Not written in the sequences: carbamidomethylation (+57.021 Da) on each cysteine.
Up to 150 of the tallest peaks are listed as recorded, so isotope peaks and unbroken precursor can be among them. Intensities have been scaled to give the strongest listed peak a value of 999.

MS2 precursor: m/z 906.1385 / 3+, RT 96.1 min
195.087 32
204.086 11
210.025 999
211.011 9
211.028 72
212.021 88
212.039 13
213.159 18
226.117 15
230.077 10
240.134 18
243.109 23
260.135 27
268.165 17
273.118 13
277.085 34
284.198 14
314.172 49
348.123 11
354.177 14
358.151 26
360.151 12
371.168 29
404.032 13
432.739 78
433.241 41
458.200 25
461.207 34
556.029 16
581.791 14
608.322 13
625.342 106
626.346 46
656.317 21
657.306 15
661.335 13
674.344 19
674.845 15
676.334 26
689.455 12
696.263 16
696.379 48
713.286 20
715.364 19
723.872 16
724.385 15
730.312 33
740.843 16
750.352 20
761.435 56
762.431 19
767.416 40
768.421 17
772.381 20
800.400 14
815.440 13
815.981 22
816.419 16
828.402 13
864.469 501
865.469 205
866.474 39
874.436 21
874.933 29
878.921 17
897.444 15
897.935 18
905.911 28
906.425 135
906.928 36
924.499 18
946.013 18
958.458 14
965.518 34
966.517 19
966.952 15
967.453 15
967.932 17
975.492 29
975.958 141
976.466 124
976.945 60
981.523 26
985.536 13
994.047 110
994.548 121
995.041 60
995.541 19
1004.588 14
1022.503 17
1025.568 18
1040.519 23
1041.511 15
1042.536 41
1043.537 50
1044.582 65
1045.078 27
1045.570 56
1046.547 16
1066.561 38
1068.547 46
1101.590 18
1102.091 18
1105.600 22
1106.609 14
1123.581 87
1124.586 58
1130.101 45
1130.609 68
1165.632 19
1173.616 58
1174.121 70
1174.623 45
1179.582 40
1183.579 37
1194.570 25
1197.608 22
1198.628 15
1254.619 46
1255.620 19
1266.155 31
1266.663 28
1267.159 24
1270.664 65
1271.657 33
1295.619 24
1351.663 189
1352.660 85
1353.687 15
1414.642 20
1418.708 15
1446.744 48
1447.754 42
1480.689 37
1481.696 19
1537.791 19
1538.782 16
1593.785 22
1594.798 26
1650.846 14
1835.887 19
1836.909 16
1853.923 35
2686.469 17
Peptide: NAGQSGNTPPRVPAVFGTTPAAPQQPR, 0.99
Mods: none
Backbone bonds with an ion: 17 of 26
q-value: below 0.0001
Explained peaks: y5 (625.34) | y6 (696.38) | y7 (767.42) | y8 (864.47) | y8^2+ (432.74) | y9 (965.52) | y10 (1066.56) | y11 (1123.58) | y12 (1270.66) | y15 (1537.79) | y19^2+ (994.05) | y20^2+ (1044.58) | y21^2+ (1101.59) | y22^2+ (1130.10) | y23^2+ (1173.62) | y25^2+ (1266.16) | b3 (243.11) | b4 (371.17) | b5 (458.20) | b8 (730.31) | b12 (1179.58) | b14^2+ (674.34) | b15 (1446.74) | b15^2+ (723.87) | b17 (1650.85) | b20^2+ (975.49) | b22^2+ (1046.55) | y5-NH3 (608.32) | y19-NH3^2+ (985.54) | b8-NH3 (713.29) | b12-NH3^2+ (581.79) | b15-NH3^2+ (715.36) | b19-NH3 (1835.89) | int. PAA (240.13) | int. VPA (268.17) | int. GQS (273.12) | int. PQQ (354.18) | int. SGNT (360.15) | y8^2+ isotope (433.24) | y5 isotope (626.35) | b14^2+ isotope (674.85) | y7 isotope (768.42) | y8 isotope (865.47) | y8 2nd isotope (866.47) | y9 isotope (966.52) | y19^2+ isotope (994.55) | y19^2+ 2nd isotope (995.04) | y19^2+ 3rd isotope (995.54) | y20^2+ isotope (1045.08) | y21^2+ isotope (1102.09) | y11 isotope (1124.59) | y22^2+ isotope (1130.61) | y23^2+ isotope (1174.12) | y23^2+ 2nd isotope (1174.62) | y25^2+ isotope (1266.66) | y25^2+ 2nd isotope (1267.16) | y12 isotope (1271.66) | b15 isotope (1447.75) | y15 isotope (1538.78)

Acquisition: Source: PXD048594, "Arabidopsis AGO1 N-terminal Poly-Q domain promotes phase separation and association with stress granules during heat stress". Sample organism: Arabidopsis thaliana. Sample conditions: material: seedlings, GFP immunoprecipitate. Digestion was done with trypsin. Instrument of acquisition: Q Exactive Plus.